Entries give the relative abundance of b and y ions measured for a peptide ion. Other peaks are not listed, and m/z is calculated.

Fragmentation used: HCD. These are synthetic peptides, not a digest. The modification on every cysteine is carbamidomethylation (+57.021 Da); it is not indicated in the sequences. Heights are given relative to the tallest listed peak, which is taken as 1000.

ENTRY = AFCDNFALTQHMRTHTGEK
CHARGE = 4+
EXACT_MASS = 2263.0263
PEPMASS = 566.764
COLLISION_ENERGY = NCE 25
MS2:
682.648: 1000 <y17³⁺>
719.865: 413 <y12²⁺>
755.383: 345 <y13²⁺>
663.323: 249 <y11²⁺>
219.113: 208 <b2>
629.304: 143 <y16³⁺>
885.939: 138 <y15²⁺>
828.917: 122 <y14²⁺>
147.113: 116 <y1>
608.213: 108 <b5>
548.769: 96 <y9²⁺>
731.670: 82 <y18³⁺>
590.962: 60 <y15³⁺>
612.799: 58 <y10²⁺>
480.240: 56 <y8²⁺>
480.246: 56 <y12³⁺>
552.947: 52 <y14³⁺>
943.452: 49 <y16²⁺>
755.282: 48 <b6>
379.143: 46 <b3>
503.925: 36 <y13³⁺>

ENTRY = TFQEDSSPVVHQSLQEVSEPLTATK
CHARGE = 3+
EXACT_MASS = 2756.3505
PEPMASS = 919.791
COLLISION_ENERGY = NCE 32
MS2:
630.382: 1000 <y6>
846.457: 550 <y8>
249.123: 403 <b2>
982.028: 330 <y18²⁺>
420.245: 309 <y4>
834.434: 301 <y15²⁺>
945.525: 275 <y9>
1191.095: 253 <y22²⁺>
1126.574: 246 <y21²⁺>
1074.568: 231 <y10>
248.160: 229 <y2>
319.198: 219 <y3>
1402.742: 210 <y13>
377.182: 202 <b3>
1202.626: 159 <y11>
1069.060: 149 <y20²⁺>
1255.606: 133 <b23²⁺>
1025.544: 129 <y19²⁺>
1667.860: 127 <y15>
1530.801: 121 <y14>
759.425: 118 <y7>
1315.710: 102 <y12>
883.968: 94 <y16²⁺>
1255.125: 93 <y23²⁺>
147.113: 92 <y1>
506.225: 74 <b4>
533.329: 49 <y5>
1090.505: 47 <b10>
1766.928: 42 <y16>
621.251: 36 <b5>
842.402: 33 <b15²⁺>
315.695: 24 <y6²⁺>
708.284: 24 <b6>

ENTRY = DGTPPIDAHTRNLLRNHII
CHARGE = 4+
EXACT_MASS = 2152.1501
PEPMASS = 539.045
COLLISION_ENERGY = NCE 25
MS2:
627.359: 1000 <y16³⁺>
595.008: 232 <y15³⁺>
274.103: 85 <b3>
892.008: 30 <y15²⁺>
486.620: 29 <y12³⁺>
173.056: 25 <b2>
132.102: 19 <y1>
786.940: 14 <y13²⁺>
496.288: 13 <y4>
661.041: 12 <y17³⁺>
729.426: 12 <y12²⁺>
562.657: 10 <y14³⁺>
245.186: 7 <y2>
843.482: 7 <y14²⁺>
751.392: 5 <b14²⁺>
674.692: 5 <b18³⁺>
462.941: 3 <y11³⁺>

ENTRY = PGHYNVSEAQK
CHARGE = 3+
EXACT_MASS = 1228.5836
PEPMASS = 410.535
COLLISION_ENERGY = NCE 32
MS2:
562.283: 1000 <y5>
285.127: 800 <b5²⁺>
292.140: 540 <b3>
569.247: 505 <b5>
147.113: 395 <y1>
346.208: 344 <y3>
475.251: 302 <y4>
455.204: 229 <b4>
155.081: 174 <b2>
566.773: 161 <y10²⁺>
275.171: 160 <y2>
668.315: 138 <b6>
661.352: 125 <y6>
334.661: 99 <b6²⁺>
378.177: 93 <b7²⁺>
228.106: 78 <b4²⁺>
775.394: 58 <y7>

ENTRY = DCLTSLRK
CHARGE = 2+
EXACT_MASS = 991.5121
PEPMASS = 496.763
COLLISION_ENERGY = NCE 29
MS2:
604.378: 1000 <y5>
276.065: 859 <b2>
717.462: 717 <y6>
439.250: 583 <y7²⁺>
503.330: 364 <y4>
147.113: 188 <y1>
389.149: 113 <b3>
359.235: 77 <y6²⁺>
846.414: 66 <b7>
303.214: 59 <y2>
490.197: 57 <b4>
416.298: 51 <y3>
423.711: 15 <b7²⁺>
302.692: 13 <y5²⁺>

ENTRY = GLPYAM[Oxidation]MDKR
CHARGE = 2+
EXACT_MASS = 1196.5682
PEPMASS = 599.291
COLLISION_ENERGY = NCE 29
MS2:
514.239: 1000 <y8²⁺>
303.214: 177 <y2>
767.354: 128 <y6>
1027.470: 116 <y8>
930.417: 95 <y7>
696.317: 70 <y5>
465.712: 51 <y7²⁺>
175.119: 47 <y1>
171.113: 44 <b2>
502.266: 12 <b5>
268.166: 11 <b3>
549.281: 11 <y4>
895.369: 10 <b8>

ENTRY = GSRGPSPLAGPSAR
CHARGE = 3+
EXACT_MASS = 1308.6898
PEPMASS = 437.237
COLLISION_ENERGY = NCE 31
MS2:
558.299: 1000 <y6>
487.262: 643 <y5>
320.164: 524 <b7²⁺>
542.268: 456 <b6>
430.241: 344 <y4>
215.624: 191 <y4²⁺>
752.405: 151 <b8>
671.383: 151 <y7>
333.188: 125 <y3>
376.706: 94 <b8²⁺>
175.119: 91 <y1>
244.135: 54 <y5²⁺>
823.442: 44 <b9>
384.722: 38 <y8²⁺>
880.464: 31 <b10>
412.225: 31 <b9²⁺>
271.638: 29 <b6²⁺>
301.162: 28 <b3>
768.436: 25 <y8>
246.156: 25 <y2>
568.296: 16 <b13²⁺>
228.122: 13 <b5²⁺>
358.183: 13 <b4>
639.321: 6 <b7>
455.236: 6 <b5>
279.653: 6 <y6²⁺>
440.735: 5 <b10²⁺>
583.325: 5 <y12²⁺>
145.061: 3 <b2>

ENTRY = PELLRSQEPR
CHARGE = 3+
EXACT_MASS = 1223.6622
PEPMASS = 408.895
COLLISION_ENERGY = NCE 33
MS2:
564.312: 1000 <y9²⁺>
272.172: 682 <y2>
499.791: 647 <y8²⁺>
175.119: 282 <y1>
227.103: 172 <b2>
443.249: 101 <y7²⁺>
616.305: 78 <y5>
386.707: 51 <y6²⁺>
340.187: 42 <b3>
477.256: 33 <b8²⁺>
401.214: 18 <y3>
529.273: 17 <y4>
453.271: 17 <b4>

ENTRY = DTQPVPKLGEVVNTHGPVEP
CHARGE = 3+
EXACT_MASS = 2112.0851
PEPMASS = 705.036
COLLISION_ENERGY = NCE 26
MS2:
999.518: 1000 <b19²⁺>
999.536: 1000 <y19²⁺>
116.071: 762 <y1>
884.983: 698 <y17²⁺>
934.997: 324 <b18²⁺>
786.923: 258 <y15²⁺>
836.936: 98 <b16²⁺>
949.474: 87 <y9>
345.140: 84 <b3>
217.082: 83 <b2>
245.113: 51 <y2>
808.426: 45 <b15²⁺>
850.405: 45 <y8>
498.256: 44 <y5>
442.193: 35 <b4>
541.262: 35 <b5>